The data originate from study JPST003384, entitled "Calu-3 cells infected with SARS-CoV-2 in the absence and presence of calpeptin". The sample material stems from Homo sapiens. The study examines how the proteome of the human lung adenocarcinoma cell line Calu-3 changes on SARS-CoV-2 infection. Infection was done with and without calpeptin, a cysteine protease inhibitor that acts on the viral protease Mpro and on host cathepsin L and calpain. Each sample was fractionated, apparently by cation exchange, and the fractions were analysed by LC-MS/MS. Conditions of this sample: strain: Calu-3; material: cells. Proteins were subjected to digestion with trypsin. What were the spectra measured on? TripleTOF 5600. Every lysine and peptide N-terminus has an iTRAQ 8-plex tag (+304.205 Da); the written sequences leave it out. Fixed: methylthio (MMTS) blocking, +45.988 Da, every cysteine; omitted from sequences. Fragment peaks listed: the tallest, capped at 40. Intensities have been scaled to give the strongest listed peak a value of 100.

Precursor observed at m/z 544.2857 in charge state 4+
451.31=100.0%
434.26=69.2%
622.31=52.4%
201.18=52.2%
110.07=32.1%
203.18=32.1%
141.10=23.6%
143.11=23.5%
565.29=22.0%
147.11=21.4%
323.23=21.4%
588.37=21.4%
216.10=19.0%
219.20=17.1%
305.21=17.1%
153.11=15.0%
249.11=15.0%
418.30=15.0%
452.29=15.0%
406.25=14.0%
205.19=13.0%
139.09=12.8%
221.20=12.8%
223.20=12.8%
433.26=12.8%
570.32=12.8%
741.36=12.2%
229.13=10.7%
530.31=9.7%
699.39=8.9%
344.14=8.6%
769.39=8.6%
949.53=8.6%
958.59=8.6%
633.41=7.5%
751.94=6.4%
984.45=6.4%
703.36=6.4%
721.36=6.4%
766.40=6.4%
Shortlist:
  EMGFTNMTEIQHK	very strong
Mods: only the fixed ones; Calculated mass: 2173.1121 Da; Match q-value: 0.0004; Source protein: ATP-dependent RNA helicase DDX18 (DDX18, Q9NVP1); Position in protein: 196-208; Order taken from the database: T5-N6, T8-Q11
Matched peaks:
451.31=100.0% [y1]
434.26=69.2% [b1]
622.31=52.4% [b3]
201.18=52.2% [unassigned]
110.07=32.1% [H immonium]
203.18=32.1% [unassigned]
141.10=23.6% [unassigned]
143.11=23.5% [unassigned]
565.29=22.0% [b2]
147.11=21.4% [unassigned]
323.23=21.4% [unassigned]
588.37=21.4% [y2]
216.10=19.0% [unassigned]
219.20=17.1% [unassigned]
305.21=17.1% [unassigned]
153.11=15.0% [unassigned]
249.11=15.0% [unassigned]
418.30=15.0% [unassigned]
452.29=15.0% [unassigned]
406.25=14.0% [a1]
205.19=13.0% [unassigned]
139.09=12.8% [unassigned]
221.20=12.8% [unassigned]
223.20=12.8% [unassigned]
433.26=12.8% [unassigned]
570.32=12.8% [unassigned]
741.36=12.2% [unassigned]
229.13=10.7% [unassigned]
530.31=9.7% [y6^2]
699.39=8.9% [y3-NH3]
344.14=8.6% [unassigned]
769.39=8.6% [b4]
949.53=8.6% [unassigned]
958.59=8.6% [unassigned]
633.41=7.5% [unassigned]
751.94=6.4% [unassigned]
984.45=6.4% [b6]
703.36=6.4% [y9^2]
721.36=6.4% [unassigned]
766.40=6.4% [unassigned]